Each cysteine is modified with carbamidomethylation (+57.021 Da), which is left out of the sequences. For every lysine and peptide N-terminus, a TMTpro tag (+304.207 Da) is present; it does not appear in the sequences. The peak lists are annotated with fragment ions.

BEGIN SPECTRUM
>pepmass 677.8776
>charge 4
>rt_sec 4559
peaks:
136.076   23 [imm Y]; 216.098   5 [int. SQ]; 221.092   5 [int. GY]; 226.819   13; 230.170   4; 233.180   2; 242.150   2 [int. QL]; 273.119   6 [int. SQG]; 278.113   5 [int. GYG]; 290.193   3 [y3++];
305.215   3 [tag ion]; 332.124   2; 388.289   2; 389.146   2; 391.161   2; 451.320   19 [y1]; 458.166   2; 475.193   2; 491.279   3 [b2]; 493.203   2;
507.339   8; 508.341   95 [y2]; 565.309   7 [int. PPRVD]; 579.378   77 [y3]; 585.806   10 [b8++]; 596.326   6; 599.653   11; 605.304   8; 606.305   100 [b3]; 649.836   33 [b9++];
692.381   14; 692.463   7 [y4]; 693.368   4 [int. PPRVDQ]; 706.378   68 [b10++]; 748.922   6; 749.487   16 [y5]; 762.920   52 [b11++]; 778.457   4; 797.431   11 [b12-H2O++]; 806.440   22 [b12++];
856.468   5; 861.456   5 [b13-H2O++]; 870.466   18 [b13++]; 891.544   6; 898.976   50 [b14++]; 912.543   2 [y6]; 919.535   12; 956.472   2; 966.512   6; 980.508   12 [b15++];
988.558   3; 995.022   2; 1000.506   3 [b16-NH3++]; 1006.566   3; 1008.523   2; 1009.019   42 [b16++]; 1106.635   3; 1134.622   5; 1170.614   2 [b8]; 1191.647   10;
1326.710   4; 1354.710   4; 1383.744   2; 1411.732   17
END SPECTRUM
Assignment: GEDPPRVDQLISQGYGLAGK
How sure: 0.99
Modifications: only the fixed ones; Share of listed intensity explained: 80%; Backbone bonds with an ion: 14 of 19; Protein: ABC-type organic solvent resistance transport system substrate-bindin protein (Bd3803, Q6MGW6); Location: 135-154; Measured neutral mass: 2707.481 Da; Order taken from the database: G1-E2, P4-D8

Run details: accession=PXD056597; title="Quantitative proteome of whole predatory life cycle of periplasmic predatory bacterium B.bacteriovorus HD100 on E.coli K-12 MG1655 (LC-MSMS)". Species sampled: Bdellovibrio bacteriovorus HD100. Sample conditions: strain: HD100 and K-12 MG1655; material: cell pellet; genotype: wild type; medium: Ca/HEPES buffer. The protein sample was treated with trypsin for digestion. Recorded on Orbitrap Fusion Lumos.